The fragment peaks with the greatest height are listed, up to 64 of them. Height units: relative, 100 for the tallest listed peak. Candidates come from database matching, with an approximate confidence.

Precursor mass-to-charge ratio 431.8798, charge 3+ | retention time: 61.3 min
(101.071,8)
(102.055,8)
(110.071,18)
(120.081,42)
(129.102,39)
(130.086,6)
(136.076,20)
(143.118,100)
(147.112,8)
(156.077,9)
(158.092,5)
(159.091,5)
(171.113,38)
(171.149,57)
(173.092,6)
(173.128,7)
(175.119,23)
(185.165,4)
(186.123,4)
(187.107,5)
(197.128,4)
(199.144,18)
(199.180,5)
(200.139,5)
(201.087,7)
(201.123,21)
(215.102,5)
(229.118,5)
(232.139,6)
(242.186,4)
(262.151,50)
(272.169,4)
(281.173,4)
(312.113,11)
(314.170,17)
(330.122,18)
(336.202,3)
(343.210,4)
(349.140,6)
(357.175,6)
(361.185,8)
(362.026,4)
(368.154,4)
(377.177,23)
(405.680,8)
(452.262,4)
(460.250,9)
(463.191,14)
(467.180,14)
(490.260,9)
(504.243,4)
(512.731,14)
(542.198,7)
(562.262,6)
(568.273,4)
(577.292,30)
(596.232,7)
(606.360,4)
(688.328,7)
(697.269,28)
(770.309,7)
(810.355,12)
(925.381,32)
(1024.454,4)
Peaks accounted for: y1 +H at 156.077; y2 +C(+71.04) at 330.122; y3 +H at 467.180; y4 +E at 596.232; y5 +T at 697.269; y5 2+ at 349.140; y6 +I at 810.355; y6 2+ at 405.680; y7 +D at 925.381; y7 2+ at 463.191; y8 +V at 1024.454; y8 2+ at 512.731; y9 2+ +V at 562.262; b2 +AV at 171.113; y2-H2O at 312.113; a2 at 143.118; a3 at 242.186; int VVD at 314.170; int TEH at 368.154; int TEHC(+71.04) at 542.198; imm E at 102.055; imm H at 110.071
Proposed peptide: AVVVDITEHC(+71.04)H
Certainty: high
Calculated monoisotopic mass: 1292.6183 Da
Mass error: -0.6 ppm
Bond coverage: 9 of 10
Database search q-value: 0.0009
Species: Mus musculus
Order taken from the database: A1-V2

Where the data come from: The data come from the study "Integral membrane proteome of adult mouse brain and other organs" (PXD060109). The sample is from Mus musculus. The digest was prepared with trypsin.